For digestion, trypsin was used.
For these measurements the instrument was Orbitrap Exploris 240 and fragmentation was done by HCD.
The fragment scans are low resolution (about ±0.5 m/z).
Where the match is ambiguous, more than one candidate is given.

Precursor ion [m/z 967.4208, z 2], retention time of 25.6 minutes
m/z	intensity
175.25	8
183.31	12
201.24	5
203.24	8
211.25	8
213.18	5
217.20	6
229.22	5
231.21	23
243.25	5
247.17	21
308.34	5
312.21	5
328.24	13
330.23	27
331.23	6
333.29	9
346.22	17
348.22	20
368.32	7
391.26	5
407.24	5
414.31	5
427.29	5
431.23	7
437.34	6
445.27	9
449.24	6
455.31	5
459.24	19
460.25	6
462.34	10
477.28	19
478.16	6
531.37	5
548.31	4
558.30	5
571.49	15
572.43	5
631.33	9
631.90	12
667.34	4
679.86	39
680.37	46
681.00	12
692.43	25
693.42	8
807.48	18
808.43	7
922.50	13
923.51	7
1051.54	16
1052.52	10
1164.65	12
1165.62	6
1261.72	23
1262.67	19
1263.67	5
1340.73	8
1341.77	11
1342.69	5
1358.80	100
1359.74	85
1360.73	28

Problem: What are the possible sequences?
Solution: MDTEVPPLEDDTEEASR
Chance of being right: 0.99

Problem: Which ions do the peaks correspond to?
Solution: {"175.25": "y1", "229.22": "b2-H2O", "247.17": "b2", "330.23": "b3-H2O", "333.29": "y3", "348.22": "b3", "445.27": "y4-NH3", "449.24": "a4", "459.24": "b4-H2O", "462.34": "y4", "477.28": "b4", "478.16": "b4 iso1", "548.31": "a5", "558.30": "b5-H2O", "631.33": "y11++", "679.86": "y12++", "692.43": "y6", "693.42": "y6 iso1", "807.48": "y7", "808.43": "y7 iso1", "922.50": "y8", "923.51": "y8 iso1", "1051.54": "y9", "1052.52": "y9 iso1", "1164.65": "y10", "1165.62": "y10 iso1", "1261.72": "y11", "1262.67": "y11 iso1", "1340.73": "y12-H2O", "1341.77": "y12-NH3", "1342.69": "y12-NH3 iso1", "1358.80": "y12", "1359.74": "y12 iso1"}

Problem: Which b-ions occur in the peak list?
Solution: b2, b3 and b4.

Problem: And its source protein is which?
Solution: Heat shock protein 83 (408928, A0A8U0WQG7), residues 703 to 719; number of other genes with the same peptide: 5.

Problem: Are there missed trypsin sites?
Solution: Zero.

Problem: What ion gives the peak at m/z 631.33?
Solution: Assignment for m/z 631.33: y11++, i.e. the last 11 residues (PLEDDTEEASR), charge 2+.